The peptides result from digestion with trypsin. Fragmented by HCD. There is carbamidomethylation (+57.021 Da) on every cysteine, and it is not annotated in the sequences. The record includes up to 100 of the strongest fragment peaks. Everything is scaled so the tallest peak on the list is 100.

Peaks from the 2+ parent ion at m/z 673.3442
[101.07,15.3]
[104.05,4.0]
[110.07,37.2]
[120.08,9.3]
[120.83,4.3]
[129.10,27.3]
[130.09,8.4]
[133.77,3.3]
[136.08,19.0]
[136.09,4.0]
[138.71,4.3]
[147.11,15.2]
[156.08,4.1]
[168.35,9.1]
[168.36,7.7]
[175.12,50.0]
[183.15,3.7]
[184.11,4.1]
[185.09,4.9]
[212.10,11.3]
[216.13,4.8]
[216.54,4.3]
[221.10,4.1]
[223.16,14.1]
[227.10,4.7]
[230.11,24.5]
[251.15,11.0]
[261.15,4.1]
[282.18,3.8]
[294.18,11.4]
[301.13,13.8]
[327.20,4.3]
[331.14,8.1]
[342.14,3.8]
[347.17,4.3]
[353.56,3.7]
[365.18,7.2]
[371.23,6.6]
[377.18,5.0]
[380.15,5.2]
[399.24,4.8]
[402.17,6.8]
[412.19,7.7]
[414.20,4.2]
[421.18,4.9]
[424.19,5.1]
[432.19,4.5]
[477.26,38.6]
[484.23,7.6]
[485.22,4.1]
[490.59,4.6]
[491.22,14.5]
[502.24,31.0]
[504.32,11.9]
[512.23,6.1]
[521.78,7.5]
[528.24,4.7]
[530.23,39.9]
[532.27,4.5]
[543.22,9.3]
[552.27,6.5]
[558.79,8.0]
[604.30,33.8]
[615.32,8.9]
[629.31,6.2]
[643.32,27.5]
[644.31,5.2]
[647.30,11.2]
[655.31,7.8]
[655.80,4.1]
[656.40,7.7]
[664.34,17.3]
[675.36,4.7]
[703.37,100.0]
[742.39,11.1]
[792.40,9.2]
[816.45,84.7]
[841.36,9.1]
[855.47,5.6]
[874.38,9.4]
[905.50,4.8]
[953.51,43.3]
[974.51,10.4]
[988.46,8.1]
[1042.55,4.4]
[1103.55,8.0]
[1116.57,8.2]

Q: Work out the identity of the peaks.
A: 175.12 -> y1; 377.18 -> y3; 491.22 -> y4; 604.30 -> y5; 703.37 -> y6; 816.45 -> y7; 953.51 -> y8; 477.26 -> y8++; 558.79 -> y9++; 230.11 -> b3; 530.23 -> b5; 643.32 -> b6; 742.39 -> b7; 855.47 -> b8; 629.31 -> y11-NH3++; 212.10 -> b3-H2O; 512.23 -> b5-H2O; 101.07 -> a2; 502.24 -> a5; 615.32 -> a6; 664.34 -> prec-H2O++; 223.16 -> HI-CO internal; 251.15 -> HI internal; 301.13 -> YH internal; 327.20 -> VLN internal; 110.07 -> immonium H; 136.08 -> immonium Y

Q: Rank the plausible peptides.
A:
* AGTYHIVLNSDR (prob. 0.99)

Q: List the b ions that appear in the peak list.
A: b3, b5, b6, b7 and b8.